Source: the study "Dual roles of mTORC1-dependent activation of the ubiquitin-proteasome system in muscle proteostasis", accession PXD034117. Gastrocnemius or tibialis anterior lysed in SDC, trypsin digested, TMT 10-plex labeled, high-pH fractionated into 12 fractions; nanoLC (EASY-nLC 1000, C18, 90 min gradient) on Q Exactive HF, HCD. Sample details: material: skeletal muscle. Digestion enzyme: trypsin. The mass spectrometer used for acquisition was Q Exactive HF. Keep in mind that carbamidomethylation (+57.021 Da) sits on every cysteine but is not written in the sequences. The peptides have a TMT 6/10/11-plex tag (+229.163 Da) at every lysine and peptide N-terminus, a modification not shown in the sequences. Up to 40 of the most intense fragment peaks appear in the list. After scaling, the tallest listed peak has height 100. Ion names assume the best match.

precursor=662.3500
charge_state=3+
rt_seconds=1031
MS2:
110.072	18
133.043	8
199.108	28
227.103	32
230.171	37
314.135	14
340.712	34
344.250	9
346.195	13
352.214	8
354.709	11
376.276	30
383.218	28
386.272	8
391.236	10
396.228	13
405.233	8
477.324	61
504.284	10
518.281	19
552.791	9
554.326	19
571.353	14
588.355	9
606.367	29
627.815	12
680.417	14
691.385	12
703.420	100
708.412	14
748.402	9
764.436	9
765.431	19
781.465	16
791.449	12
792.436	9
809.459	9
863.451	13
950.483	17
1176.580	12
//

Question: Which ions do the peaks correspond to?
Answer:
* 376.28 = y1 +K
* 477.32 = y2 +T
* 606.37 = y3 +E
* 703.42 = y4 +P
* 352.21 = y4(2+)
* 863.45 = y5 +C
* 950.48 = y6 +S
* 1176.58 = y8 +PE
* 386.27 = b1 +R
* 571.35 = b3 +AN
* 708.41 = b4 +H
* 354.71 = b4(2+)
* 809.46 = b5 +T
* 405.23 = b5(2+)
* 518.28 = b7(2+) +PE
* 588.36 = y3-H2O
* 554.33 = b3-NH3
* 691.39 = b4-NH3
* 346.20 = b4-NH3(2+)
* 791.45 = b5-H2O
* 792.44 = b5-NH3
* 396.23 = b5-H2O(2+)
* 552.79 = b8-H2O(2+)
* 680.42 = a4
* 781.47 = a5
* 199.11 = internal TP
* 227.10 = internal PE
* 314.14 = internal PES
* 110.07 = Imm-H
* 133.04 = Imm-C(cam)
* 230.17 = intact tag

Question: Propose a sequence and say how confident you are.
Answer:
- RANHTPESCPETK - very strong, 99%

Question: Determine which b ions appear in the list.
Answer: b1, b3, b4, b5 and b7.

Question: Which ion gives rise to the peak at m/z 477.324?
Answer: The identity of the m/z 477.324 peak is y2: the last 2 residues (TK), charge 1+.

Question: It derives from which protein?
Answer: Titin (Ttn, A2ASS6), residues 18950 to 18962.

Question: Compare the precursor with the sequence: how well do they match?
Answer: Error in ppm: +4.0 (calculated m/z 662.3473).